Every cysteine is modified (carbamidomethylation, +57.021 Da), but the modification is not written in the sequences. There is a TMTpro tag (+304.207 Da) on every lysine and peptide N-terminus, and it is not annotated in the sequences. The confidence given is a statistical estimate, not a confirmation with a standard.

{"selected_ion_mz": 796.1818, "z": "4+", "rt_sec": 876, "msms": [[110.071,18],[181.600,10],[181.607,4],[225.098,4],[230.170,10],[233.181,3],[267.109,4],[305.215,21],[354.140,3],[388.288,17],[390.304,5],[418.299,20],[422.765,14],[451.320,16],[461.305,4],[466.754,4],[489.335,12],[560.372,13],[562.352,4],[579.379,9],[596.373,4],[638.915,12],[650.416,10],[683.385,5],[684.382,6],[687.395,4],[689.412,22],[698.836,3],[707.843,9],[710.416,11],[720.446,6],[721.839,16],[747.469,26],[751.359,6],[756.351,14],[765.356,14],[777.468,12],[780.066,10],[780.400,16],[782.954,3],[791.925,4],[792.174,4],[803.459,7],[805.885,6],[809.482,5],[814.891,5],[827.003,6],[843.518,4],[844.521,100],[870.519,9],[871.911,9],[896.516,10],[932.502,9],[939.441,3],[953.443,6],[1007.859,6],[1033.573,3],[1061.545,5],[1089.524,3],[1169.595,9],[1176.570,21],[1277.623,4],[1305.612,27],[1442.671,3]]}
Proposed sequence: IAAENEEDEHSVNYKPPAQK, 99%
Mods: only the fixed ones | Error: +3.4 ppm | Share of listed intensity explained: 83% | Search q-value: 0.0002 | Protein match: Rho GDP-dissociation inhibitor 1 (Arhgdia, Q99PT1) | Protein's organism: Mus musculus | Order taken from the database: none
What each peak is: 110.071 = imm. H | 225.098 = int HS | 267.109 = int EH | 305.215 = intact tag | 354.140 = int EHS | 390.304 = a(1) | 418.299 = b(1) | 422.765 = y(5)++ | 451.320 = y(1) | 489.335 = b(2) | 560.372 = b(3) | 562.352 = y(2)-NH3 | 579.379 = y(2) | 596.373 = int YK | 638.915 = y(6)++ | 650.416 = y(3) | 689.412 = b(4) | 710.416 = int NYK | 720.446 = y(7)++ | 721.839 = b(10)++ | 747.469 = y(4) | 756.351 = b(11)-H2O++ | 765.356 = b(11)++ | 777.468 = y(8)++ | 780.066 = b(15)+++ | 780.400 = b(15)+++ isotope | 791.925 = precursor-NH3++++ | 792.174 = precursor-NH3++++ isotope | 803.459 = b(5) | 805.885 = b(12)-H2O++ | 809.482 = int VNYK | 814.891 = b(12)++ | 827.003 = y(9)++ | 844.521 = y(5) | 870.519 = y(10)++ | 871.911 = b(13)++ | 932.502 = b(6) | 953.443 = b(14)++ | 1061.545 = b(7) | 1169.595 = b(15)++ | 1176.570 = b(8) | 1277.623 = a(9) | 1305.612 = b(9) | 1442.671 = b(10)

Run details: Species of origin: Mus musculus. Sample conditions: multiplex: pooled TMTpro-16plex channels of mixed experimental conditions. Proteins were cut into peptides with trypsin. MS/MS on Orbitrap Eclipse, fragmentation by HCD.